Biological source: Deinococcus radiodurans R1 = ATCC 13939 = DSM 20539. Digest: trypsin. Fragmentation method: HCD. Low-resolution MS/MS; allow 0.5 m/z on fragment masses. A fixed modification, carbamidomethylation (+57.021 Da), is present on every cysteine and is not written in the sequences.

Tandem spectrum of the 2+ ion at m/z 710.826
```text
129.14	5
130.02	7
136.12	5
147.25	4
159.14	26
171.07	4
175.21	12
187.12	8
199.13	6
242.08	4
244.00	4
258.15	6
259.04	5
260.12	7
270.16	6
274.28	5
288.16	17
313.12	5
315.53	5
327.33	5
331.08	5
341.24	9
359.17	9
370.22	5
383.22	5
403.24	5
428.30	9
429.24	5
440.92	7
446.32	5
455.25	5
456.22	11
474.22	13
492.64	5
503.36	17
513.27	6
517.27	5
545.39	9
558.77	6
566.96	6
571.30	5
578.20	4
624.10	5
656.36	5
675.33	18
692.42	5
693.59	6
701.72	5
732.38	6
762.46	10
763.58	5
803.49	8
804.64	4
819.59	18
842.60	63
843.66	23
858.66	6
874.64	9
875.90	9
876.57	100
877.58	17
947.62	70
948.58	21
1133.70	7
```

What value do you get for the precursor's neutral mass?
Result 1419.637 Da; calc: (m/z − 1.00728) × 2.

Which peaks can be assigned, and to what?
175.21 y1; 274.28 y2; 503.36 y5; 675.33 y7; 762.46 y8; 819.59 y9; 876.57 y10; 947.62 y11; 1133.70 y12; 187.12 b2; 288.16 b3; 474.22 b4; 545.39 b5; 803.49 b9; 270.16 b3-H2O; 456.22 b4-H2O; 260.12 a3; 446.32 a4; 517.27 a5; 763.58 y8 M+1; 804.64 b9 M+1; 877.58 y10 M+1; 948.58 y11 M+1

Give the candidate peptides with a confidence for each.
ADTWAGGSGDATGVR (confidence 99%)

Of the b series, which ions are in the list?
b2, b3, b4, b5 and b9.

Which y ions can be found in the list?
y1, y2, y5, y7, y8, y9, y10, y11 and y12.

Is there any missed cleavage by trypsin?
It has none.

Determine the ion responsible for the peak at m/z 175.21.
The identity of the m/z 175.21 peak is y1: the last residue (R), charge 1+.